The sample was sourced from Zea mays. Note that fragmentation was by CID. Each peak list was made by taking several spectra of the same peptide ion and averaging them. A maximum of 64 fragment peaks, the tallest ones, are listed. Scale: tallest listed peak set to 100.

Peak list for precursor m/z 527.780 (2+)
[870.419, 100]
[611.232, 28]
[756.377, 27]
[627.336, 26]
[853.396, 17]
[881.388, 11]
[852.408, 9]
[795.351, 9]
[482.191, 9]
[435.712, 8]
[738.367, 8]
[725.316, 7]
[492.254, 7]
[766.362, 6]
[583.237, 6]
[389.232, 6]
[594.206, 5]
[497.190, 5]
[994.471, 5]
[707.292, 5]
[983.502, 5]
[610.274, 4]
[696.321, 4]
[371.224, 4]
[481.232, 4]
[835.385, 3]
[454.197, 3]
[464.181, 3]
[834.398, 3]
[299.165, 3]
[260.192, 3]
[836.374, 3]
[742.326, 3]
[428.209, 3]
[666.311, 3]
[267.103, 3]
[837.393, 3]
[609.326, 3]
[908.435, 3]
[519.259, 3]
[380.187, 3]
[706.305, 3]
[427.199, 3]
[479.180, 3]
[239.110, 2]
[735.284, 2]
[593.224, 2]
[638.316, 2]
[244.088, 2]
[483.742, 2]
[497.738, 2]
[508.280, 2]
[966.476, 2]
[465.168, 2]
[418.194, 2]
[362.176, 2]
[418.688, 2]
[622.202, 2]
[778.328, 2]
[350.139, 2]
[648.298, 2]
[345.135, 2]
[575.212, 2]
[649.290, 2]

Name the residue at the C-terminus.
Lysine, K.

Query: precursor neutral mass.
(m/z − 1.00728) × 2 = 1053.545 Da.

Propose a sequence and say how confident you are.
AINETHELK - secure, 99%

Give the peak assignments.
[(239.110, "int. TH"), (244.088, "int. NE"), (260.192, "y2"), (267.103, "int. HE"), (299.165, "b3"), (345.135, "int. NET"), (362.176, "int. HEL-H2O"), (371.224, "y3-H2O"), (380.187, "int. HEL"), (389.232, "y3"), (427.199, "y7-NH3++"), (428.209, "b4"), (435.712, "y7++"), (481.232, "int. THEL"), (482.191, "int. NETH"), (483.742, "y8-NH3++"), (492.254, "y8++"), (497.190, "int. ETHE"), (508.280, "y4-H2O"), (519.259, "p-NH3++"), (609.326, "y5-H2O"), (627.336, "y5"), (638.316, "a6"), (648.298, "b6-H2O"), (649.290, "b6-NH3"), (666.311, "b6"), (738.367, "y6-H2O"), (756.377, "y6"), (778.328, "b7-NH3"), (795.351, "b7"), (852.408, "y7-H2O"), (853.396, "y7-NH3"), (870.419, "y7"), (908.435, "b8"), (966.476, "y8-NH3"), (983.502, "y8")]